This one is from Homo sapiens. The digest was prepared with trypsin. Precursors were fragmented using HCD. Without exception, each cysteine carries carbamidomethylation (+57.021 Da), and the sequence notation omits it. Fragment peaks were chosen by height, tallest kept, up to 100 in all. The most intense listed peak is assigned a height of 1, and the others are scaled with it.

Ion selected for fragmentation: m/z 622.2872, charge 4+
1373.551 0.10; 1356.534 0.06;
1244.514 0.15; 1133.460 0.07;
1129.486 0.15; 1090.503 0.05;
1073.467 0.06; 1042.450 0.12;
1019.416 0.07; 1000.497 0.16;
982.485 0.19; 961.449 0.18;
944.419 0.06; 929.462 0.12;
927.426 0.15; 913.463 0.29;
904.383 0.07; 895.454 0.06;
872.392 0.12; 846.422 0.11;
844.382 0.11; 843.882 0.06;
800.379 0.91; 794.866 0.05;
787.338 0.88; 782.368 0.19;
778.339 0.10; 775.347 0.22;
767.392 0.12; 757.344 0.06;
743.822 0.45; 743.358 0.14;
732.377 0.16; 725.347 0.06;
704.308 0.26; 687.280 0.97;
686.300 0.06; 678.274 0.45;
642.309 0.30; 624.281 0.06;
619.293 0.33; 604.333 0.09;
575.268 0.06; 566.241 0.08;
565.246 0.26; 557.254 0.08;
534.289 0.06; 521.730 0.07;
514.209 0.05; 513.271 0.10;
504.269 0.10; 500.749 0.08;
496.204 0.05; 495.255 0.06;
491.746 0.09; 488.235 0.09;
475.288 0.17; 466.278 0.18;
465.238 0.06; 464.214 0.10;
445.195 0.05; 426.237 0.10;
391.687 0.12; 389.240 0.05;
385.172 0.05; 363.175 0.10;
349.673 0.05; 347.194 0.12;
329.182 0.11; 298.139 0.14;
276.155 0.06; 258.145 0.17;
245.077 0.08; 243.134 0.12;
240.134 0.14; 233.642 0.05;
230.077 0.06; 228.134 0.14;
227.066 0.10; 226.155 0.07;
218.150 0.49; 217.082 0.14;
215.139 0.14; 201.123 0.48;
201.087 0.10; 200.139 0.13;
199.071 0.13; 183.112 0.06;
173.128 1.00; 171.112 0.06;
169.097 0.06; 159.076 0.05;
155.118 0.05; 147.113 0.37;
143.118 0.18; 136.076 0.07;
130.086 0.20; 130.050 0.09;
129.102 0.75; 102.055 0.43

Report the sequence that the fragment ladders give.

Precursor: m/z 622.2872; charge: 4+; neutral mass: 2485.120 Da.

Reading from the C-terminal end, the y series starts at water plus a proton (19.018):
y1 147.113: +128.095 = K
y2 218.150: +71.037 = A
y3 347.194: +129.044 = E
y4 475.288: +128.094 = K
y5 604.333: +129.045 = E
y6 767.392: +163.059 = Y
y7 927.426: +160.034 = C(+57.02)
y8 1042.450: +115.024 = D
y9 1129.486: +87.036 = S
y10 1244.514: +115.028 = D
y11 1373.551: +129.037 = E
MH+ minus the last y ion: 1112.58 = an open gap

b ions, from the N-terminus, starting at a proton (1.007):
b2 226.155: +225.148 = a gap consistent with K + P
b4 426.237: +200.082 = a gap consistent with A + E
b5 513.271: +87.034 = S
b6 642.309: +129.038 = E
b7 743.358: +101.049 = T
b8 800.379: +57.021 = G
b9 913.463: +113.084 = L/I
b10 1000.497: +87.034 = S

b 1000.497 plus y 1373.551 differs from the neutral mass plus two protons by 113.09 = L/I

What the steps support is <225.148><200.082>SETGLSLEDSDCYEKEAK; they leave the rest open. L stands for leucine or isoleucine, which have the same mass.

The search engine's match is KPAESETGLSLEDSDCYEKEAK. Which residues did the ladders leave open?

225.148 = KP (calculated 225.148)
200.082 = AE (calculated 200.080)
Calculated mass 2485.117 Da; observed 2485.120 Da.

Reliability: very strong
Annotation:
- 102.055: immonium E
- 129.102: y1-H2O
- 130.086: y1-NH3
- 136.076: immonium Y
- 143.118: internal GL-CO
- 147.113: y1
- 159.076: internal TG
- 169.097: internal PA
- 171.112: internal GL
- 199.071: internal ES-H2O
- 200.139: y2-H2O
- 201.087: internal AE
- 201.123: y2-NH3
- 215.139: internal LE-CO
- 217.082: internal ES
- 218.150: y2
- 226.155: b2
- 227.066: internal ED-H2O
- 240.134: internal EK-H2O
- 243.134: internal LE
- 245.077: internal ED
- 258.145: internal EK
- 298.139: internal PAE
- 329.182: y3-H2O
- 347.194: y3
- 363.175: b7-H2O++
- 385.172: internal PAES
- 391.687: b8-H2O++
- 426.237: b4
- 445.195: internal SLED
- 464.214: y7++
- 475.288: y4
- 491.746: b10-H2O++
- 495.255: b5-H2O
- 500.749: b10++
- 513.271: b5
- 521.730: y8++
- 565.246: y9++
- 604.333: y5
- 642.309: b6
- 678.274: y11-H2O++
- 687.280: y11++
- 725.347: b7-H2O
- 743.358: b7
- 743.822: y12++
- 767.392: y6
- 778.339: y13-H2O++
- 782.368: b8-H2O
- 787.338: y13++
- 800.379: b8
- 843.882: y14++
- 844.382: y14++ 13C
- 872.392: y15++
- 895.454: b9-H2O
- 913.463: b9
- 927.426: y7
- 982.485: b10-H2O
- 1000.497: b10
- 1042.450: y8
- 1129.486: y9
- 1244.514: y10
- 1356.534: y11-NH3
- 1373.551: y11